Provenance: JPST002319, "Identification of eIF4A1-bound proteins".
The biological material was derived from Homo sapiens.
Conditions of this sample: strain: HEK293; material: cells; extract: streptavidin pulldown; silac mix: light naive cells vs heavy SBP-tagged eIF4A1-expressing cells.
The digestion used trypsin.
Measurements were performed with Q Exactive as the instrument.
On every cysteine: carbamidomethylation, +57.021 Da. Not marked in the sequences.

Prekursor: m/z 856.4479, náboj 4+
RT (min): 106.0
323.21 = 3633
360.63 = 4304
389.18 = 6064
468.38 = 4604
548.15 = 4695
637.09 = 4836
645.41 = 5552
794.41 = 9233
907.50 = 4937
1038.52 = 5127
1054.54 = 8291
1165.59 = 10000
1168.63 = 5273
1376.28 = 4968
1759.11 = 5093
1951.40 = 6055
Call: GR(+10)DNIIDLFLYQPQYLNAIQTMCPHILR(+10)
Reliability: 60%
Observed mass: 3421.762 Da
Peak identities:
645.41  y5
323.21  y5^2+
1165.59  y9
794.41  b7
907.50  b8
1054.54  b9
1038.52  y17-NH3^2+
389.18  int YQP